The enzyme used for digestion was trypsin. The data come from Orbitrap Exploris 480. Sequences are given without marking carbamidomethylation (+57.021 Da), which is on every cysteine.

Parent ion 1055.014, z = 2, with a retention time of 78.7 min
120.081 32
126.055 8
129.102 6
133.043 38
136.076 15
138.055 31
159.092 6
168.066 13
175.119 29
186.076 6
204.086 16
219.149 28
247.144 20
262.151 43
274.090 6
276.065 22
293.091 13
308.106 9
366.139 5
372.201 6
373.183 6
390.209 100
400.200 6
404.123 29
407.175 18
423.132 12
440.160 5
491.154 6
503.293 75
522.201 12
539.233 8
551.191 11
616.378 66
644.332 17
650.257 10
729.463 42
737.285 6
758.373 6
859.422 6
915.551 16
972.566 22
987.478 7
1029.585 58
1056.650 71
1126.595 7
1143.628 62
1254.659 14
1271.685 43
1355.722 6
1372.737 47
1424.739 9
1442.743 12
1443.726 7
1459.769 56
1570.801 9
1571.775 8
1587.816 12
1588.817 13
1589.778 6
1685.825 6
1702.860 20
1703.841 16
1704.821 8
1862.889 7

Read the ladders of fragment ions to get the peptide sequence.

The precursor ion (m/z 1055.014, charge 2+) has a neutral mass of 2108.013 Da.

y series, C-terminal end first, starting from the mass of water plus a proton (19.018):
y1 175.119: +156.101 = R
y2 262.151: +87.032 = S
y3 390.209: +128.058 = Q
y4 503.293: +113.084 = L/I
y5 616.378: +113.085 = L/I
y6 729.463: +113.085 = L/I
y8 972.566: +243.103 = possibly D + K, or D + Q, or E + N, or G + W (order not shown)
y9 1029.585: +57.019 = G
y10 1143.628: +114.043 = N
y11 1271.685: +128.057 = Q
y12 1372.737: +101.052 = T
y13 1459.769: +87.032 = S
y14 1587.816: +128.047 = Q
y15 1702.860: +115.044 = D
y16 1862.889: +160.029 = C(+57.02)
What remains between the final y ion and the whole peptide (MH+)? 246.13 = possibly F + V (order not shown)

b ions: N-terminus first, starting mass one proton (1.007):
b2 247.144: +246.137 = possibly F + V (order not shown)
b3 407.175: +160.031 = C(+57.02)
b4 522.201: +115.026 = D
b5 650.257: +128.056 = Q

Putting the steps together: <gap 246.137>CDQSTQNG<gap 243.103>LLLQSR. This is not a full sequence. Mass does not tell L from I, so L stands for either.

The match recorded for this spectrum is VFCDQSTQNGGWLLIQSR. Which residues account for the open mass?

246.137 = VF (calculated 246.137)
243.103 = GW (calculated 243.101)
The peptide's calculated mass is 2108.011 Da.

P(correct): 0.99
Fragment annotation: 120.081 (immonium F), 133.043 (immonium C(cam)), 159.092 (immonium W), 175.119 (y1), 219.149 (a2), 247.144 (b2), 262.151 (y2), 276.065 (CD internal), 308.106 (FC internal), 372.201 (y3-H2O), 373.183 (y3-NH3), 390.209 (y3), 404.123 (CDQ internal), 407.175 (b3), 423.132 (FCD internal), 491.154 (CDQS internal), 503.293 (y4), 522.201 (b4), 551.191 (FCDQ internal), 616.378 (y5), 650.257 (b5), 729.463 (y6), 972.566 (y8), 1029.585 (y9), 1126.595 (y10-NH3), 1143.628 (y10), 1254.659 (y11-NH3), 1271.685 (y11), 1372.737 (y12), 1442.743 (y13-NH3), 1459.769 (y13), 1570.801 (y14-NH3), 1587.816 (y14), 1588.817 (y14 iso1), 1685.825 (y15-NH3), 1702.860 (y15), 1862.889 (y16)